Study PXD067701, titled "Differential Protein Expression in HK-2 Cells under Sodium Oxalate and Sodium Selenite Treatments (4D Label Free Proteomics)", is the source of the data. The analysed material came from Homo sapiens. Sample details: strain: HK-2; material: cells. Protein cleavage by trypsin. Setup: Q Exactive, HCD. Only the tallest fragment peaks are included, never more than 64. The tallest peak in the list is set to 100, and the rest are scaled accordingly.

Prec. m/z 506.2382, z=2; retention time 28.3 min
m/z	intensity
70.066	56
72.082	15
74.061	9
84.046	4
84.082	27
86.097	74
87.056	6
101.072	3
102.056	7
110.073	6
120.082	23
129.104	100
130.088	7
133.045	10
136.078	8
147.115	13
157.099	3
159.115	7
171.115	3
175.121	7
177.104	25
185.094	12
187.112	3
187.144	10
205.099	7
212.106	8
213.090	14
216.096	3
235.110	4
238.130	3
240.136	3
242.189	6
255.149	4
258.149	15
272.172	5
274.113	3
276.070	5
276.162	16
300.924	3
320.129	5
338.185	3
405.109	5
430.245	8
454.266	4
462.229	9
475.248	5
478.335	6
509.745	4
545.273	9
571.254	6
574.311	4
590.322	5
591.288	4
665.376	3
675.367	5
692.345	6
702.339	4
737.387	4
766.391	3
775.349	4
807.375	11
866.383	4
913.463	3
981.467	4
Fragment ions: [(70.066, "immonium P"), (74.061, "immonium T"), (120.082, "immonium F"), (175.121, "y1"), (177.104, "a2"), (205.099, "b2"), (255.149, "y2-NH3"), (272.172, "y2"), (320.129, "b3"), (430.245, "y4"), (545.273, "y5"), (692.345, "y6"), (807.375, "y7")]
Possible identities:
#1 GFDFDGTPR (prob. 90%)
Modifications: none
Chemical formula: C45H62N12O15
Monoisotopic mass: 1010.4458 Da
Bonds covered: 6 of 8
Source protein: Proteasome subunit alpha type-7 (PSMA7, O14818)
Precursor neutral mass: 1010.462 Da